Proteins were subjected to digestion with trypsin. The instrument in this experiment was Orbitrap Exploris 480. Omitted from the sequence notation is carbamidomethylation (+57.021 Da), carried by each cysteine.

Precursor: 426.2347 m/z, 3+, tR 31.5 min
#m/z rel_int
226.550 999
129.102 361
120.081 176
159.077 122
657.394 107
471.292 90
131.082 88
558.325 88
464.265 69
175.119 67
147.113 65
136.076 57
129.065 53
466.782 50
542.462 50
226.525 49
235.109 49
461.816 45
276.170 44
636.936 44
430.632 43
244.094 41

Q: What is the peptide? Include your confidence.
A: TGADFKVSPNLK (99%)

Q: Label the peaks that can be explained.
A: imm F = 120.081, y1-H2O = 129.102, a2 = 131.082, y1 = 147.113, b2 = 159.077, GAD internal = 244.094, y8^2 = 466.782, y4 = 471.292, y5 = 558.325, y6 = 657.394

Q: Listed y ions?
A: y1, y4, y5, y6 and y8.

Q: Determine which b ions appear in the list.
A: b2.

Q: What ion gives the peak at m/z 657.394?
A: m/z 657.394 is assigned as y6, that is, the last 6 residues (VSPNLK), charge 1+.

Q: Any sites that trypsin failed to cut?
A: 1 in total, after K6.